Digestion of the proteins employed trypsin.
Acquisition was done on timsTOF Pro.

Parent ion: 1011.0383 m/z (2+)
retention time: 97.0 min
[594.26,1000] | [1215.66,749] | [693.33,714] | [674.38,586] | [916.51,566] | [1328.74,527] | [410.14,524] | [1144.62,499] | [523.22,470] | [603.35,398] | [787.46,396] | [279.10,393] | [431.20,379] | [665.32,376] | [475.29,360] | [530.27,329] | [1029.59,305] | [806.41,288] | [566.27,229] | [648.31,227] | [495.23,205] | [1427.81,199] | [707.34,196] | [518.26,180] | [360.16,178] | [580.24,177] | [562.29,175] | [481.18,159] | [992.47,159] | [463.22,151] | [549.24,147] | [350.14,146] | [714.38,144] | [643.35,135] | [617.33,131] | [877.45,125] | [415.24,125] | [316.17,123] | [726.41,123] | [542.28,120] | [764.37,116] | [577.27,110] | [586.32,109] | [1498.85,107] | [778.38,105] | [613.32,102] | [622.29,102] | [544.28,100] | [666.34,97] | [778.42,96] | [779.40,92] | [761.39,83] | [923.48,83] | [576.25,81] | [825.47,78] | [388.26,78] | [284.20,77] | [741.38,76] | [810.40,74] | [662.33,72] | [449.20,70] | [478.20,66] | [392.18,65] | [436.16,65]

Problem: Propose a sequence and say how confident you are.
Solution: YDMLAVLADIELAQSIQK
ID confidence: 99%

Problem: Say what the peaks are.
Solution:
| m/z | ion |
|---|---|
| 279.10 | b2+ |
| 284.20 | int LAV |
| 316.17 | int MLA |
| 360.16 | int DML |
| 388.26 | y3+ |
| 410.14 | b3+ |
| 415.24 | int MLAV |
| 431.20 | int DMLA |
| 475.29 | y4+ |
| 495.23 | a4+ |
| 523.22 | b4+ |
| 566.27 | a5+ |
| 576.25 | b5-H2O+ |
| 586.32 | y5-NH3+ |
| 594.26 | b5+ |
| 603.35 | y5+ |
| 674.38 | y6+ |
| 693.33 | b6+ |
| 778.42 | a7+ |
| 787.46 | y7+ |
| 806.41 | b7+ |
| 877.45 | b8+ |
| 916.51 | y8+ |
| 992.47 | b9+ |
| 1029.59 | y9+ |
| 1144.62 | y10+ |
| 1215.66 | y11+ |
| 1328.74 | y12+ |
| 1427.81 | y13+ |
| 1498.85 | y14+ |

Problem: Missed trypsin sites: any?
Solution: None.

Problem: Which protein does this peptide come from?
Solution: Poly [ADP-ribose] polymerase (EDS130_LOCUS13543, A0A814EN69, Adineta ricciae), residues 315 to 332; number of other genes with the same peptide: 8.

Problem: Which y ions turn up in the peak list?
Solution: y3, y4, y5, y6, y7, y8, y9, y10, y11, y12, y13 and y14.

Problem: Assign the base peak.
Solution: For m/z 594.26, the assignment is b5+: the first 5 residues (YDMLA), charge 1+.